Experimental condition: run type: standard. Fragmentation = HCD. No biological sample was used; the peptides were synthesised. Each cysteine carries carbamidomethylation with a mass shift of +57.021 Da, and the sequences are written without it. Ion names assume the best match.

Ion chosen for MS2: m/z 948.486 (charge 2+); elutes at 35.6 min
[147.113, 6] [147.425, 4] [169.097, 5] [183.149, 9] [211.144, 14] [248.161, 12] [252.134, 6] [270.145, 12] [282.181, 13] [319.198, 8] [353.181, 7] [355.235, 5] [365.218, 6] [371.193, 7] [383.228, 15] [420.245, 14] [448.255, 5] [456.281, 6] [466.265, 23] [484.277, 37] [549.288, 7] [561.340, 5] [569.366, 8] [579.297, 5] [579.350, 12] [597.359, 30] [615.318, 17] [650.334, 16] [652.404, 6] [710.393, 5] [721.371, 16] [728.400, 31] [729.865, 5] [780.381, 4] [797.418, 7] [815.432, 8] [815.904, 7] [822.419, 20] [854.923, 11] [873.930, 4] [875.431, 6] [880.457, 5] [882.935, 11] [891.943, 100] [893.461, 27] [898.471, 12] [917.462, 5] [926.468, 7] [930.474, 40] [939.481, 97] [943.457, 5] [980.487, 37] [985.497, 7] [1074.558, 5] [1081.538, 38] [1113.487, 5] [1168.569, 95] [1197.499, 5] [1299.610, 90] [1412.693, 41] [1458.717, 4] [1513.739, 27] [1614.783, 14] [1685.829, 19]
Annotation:
147.113 → y1
248.161 → y2
319.198 → y3
420.245 → y4
549.288 → y5
650.334 → y6
721.371 → y7
822.419 → y8
893.461 → y9
980.487 → y10
1081.538 → y11
1168.569 → y12
1299.610 → y13
1412.693 → y14
1513.739 → y15
1614.783 → y16
1685.829 → y17
891.943 → y18(2+)
211.144 → b2
282.181 → b3
383.228 → b4
484.277 → b5
597.359 → b6
728.400 → b7
815.432 → b8
1074.558 → b11
882.935 → y18-18(2+)
365.218 → b4-18
466.265 → b5-18
579.350 → b6-18
710.393 → b7-18
797.418 → b8-18
898.471 → b9-18
985.497 → b10-18
1458.717 → b15-18
183.149 → a2
355.235 → a4
456.281 → a5
569.366 → a6
939.481 → p-18(2+)
169.097 → internal-PA
252.134 → internal-PAT-18
270.145 → internal-PAT
371.193 → internal-PATT
615.318 → internal-PATTLM
Peptide call: IPATTLMSTSATATETATK
Probability: 99%
Chemical formula: C79H138N20O31S | Share of listed intensity explained: 88% | Precursor neutral mass: 1894.957 Da